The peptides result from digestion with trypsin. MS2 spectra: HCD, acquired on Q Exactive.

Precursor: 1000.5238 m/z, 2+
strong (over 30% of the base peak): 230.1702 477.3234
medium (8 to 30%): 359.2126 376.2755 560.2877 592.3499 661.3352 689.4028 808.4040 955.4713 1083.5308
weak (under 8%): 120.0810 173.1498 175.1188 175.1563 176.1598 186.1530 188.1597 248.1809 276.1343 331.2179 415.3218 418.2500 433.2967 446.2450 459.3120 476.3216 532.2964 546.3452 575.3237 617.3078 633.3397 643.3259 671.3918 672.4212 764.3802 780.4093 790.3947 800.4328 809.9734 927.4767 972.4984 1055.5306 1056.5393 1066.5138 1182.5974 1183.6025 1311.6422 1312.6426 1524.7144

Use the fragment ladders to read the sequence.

The precursor's neutral mass is 1999.033 Da, given m/z 1000.5238 and charge 2+.

Reading from the C-terminal end, the y series starts at water plus a proton (19.018):
y1 376.2755: +357.2577 = K(+229.16)
y2 477.3234: +101.0479 = T
y3 592.3499: +115.0265 = perhaps D
y4 689.4028: +97.0529 = P
Beyond the last y ion, up to the whole peptide (MH+): 1310.64 = an open gap

b series | from N-terminus | start H+ (1.007):
b1 359.2126: +358.2053 = E with the terminal +229.16
b2 446.2450: +87.0324 = S
b3 560.2877: +114.0427 = N
b4 661.3352: +101.0475 = T
b5 808.4040: +147.0688 = F
b6 955.4713: +147.0673 = F
b7 1083.5308: +128.0595 = Q
b8 1182.5974: +99.0666 = V
b9 1311.6422: +129.0448 = E

Result: (tmt)-ESNTFFQVEP[115.0265 Da]TK(tmt), incomplete where a mass is shown.

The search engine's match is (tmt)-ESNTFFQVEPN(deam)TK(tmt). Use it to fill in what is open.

115.0265 Da is N(deam), whose residues add up to 115.027.
Calculated mass 1999.030 Da; observed 1999.033 Da.

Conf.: high, 99%
Peaks accounted for:
120.0810 imm F
230.1702 whole tag
276.1343 int FQ
331.2179 a1
359.2126 b1
376.2755 y1
418.2500 a2
446.2450 b2
459.3120 y2-H2O
477.3234 y2
532.2964 a3
560.2877 b3
575.3237 y3-NH3
592.3499 y3
633.3397 a4
643.3259 b4-H2O
661.3352 b4
671.3918 y4-H2O
689.4028 y4
780.4093 a5
790.3947 b5-H2O
800.4328 y5-H2O
808.4040 b5
927.4767 a6
955.4713 b6
1055.5306 a7
1066.5138 b7-NH3
1083.5308 b7
1182.5974 b8
1183.6025 b8+i
1311.6422 b9
1312.6426 b9+i